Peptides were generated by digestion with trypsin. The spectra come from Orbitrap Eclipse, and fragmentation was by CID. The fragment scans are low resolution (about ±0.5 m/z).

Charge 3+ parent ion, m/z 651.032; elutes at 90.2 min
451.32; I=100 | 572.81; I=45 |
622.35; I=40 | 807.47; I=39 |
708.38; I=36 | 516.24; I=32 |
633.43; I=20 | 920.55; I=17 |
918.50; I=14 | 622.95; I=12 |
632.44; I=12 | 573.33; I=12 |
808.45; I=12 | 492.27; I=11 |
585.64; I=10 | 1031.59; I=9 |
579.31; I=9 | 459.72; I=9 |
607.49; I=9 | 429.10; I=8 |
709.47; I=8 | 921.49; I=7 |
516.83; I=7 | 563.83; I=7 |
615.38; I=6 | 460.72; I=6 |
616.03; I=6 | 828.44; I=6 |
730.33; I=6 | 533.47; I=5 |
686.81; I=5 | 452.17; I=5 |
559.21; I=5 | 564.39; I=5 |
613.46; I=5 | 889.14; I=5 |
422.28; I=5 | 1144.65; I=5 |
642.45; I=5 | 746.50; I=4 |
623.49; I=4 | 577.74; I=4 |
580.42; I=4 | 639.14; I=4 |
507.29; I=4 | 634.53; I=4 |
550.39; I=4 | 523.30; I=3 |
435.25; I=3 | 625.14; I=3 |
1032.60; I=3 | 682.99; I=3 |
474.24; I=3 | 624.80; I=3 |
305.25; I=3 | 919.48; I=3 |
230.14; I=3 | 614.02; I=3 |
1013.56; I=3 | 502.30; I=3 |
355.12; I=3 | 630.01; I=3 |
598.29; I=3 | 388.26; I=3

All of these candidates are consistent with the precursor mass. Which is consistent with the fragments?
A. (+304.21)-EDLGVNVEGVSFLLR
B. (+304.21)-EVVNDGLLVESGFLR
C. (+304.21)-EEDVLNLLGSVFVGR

B, sequence (+304.21)-EVVNDGLLVESGFLR.

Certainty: 99%
Fragment matches: 435.25 = y3 | 492.27 = y4 | 579.31 = y5 | 708.38 = y6 | 807.47 = y7 | 920.55 = y8 | 533.47 = b2 | 632.44 = b3 | 746.50 = b4 | 918.50 = b6 | 459.72 = b6^2+ | 1031.59 = b7 | 516.24 = b7^2+ | 1144.65 = b8 | 572.81 = b8^2+ | 622.35 = b9^2+ | 889.14 = b14^2+ | 1013.56 = b7-H2O | 580.42 = y5 isotope | 709.47 = y6 isotope | 808.45 = y7 isotope | 919.48 = b6 isotope | 921.49 = y8 isotope | 1032.60 = b7 isotope